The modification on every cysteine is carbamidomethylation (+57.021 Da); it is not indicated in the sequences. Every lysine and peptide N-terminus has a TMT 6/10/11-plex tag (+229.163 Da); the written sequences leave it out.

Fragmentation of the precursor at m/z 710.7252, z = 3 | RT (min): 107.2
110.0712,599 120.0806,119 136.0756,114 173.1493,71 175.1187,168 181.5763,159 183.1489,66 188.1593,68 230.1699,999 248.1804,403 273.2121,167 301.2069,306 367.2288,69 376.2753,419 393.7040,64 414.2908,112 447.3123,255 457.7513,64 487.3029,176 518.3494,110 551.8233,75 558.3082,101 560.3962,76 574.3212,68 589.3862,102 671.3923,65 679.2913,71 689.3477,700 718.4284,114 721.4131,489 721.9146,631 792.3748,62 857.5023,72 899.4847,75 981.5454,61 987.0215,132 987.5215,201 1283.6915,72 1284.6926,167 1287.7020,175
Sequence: ALCDPLEEVREAAAK
Reliability: 0.99
PTMs: only the fixed ones; Elemental formula: C86[13C]8H158N22[15N]2O29S; Monoisotopic mass: 2129.1556 Da; Error: -0.9 ppm; Bonds covered: 12 of 14; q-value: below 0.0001; From protein: Stalled ribosome sensor GCN1 (Gcn1, E9PVA8); Protein's organism: Mus musculus; Observed mass: 2129.154 Da
Ions assigned:
* 230.1699 = cleaved tag
* 273.2121 = a1
* 301.2069 = b1
* 376.2753 = y1
* 414.2908 = b2
* 447.3123 = y2
* 487.3029 = y7++
* 518.3494 = y3
* 551.8233 = y8++
* 574.3212 = b3
* 589.3862 = y4
* 689.3477 = b4
* 718.4284 = y5
* 721.4131 = y11++
* 721.9146 = y11++ isotope
* 857.5023 = y6-NH3
* 899.4847 = b6

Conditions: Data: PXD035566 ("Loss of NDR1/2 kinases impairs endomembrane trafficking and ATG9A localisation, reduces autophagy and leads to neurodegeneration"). Material from Mus musculus was analysed. Cleavage enzyme: trypsin. Spectra were recorded on Orbitrap Eclipse using HCD fragmentation.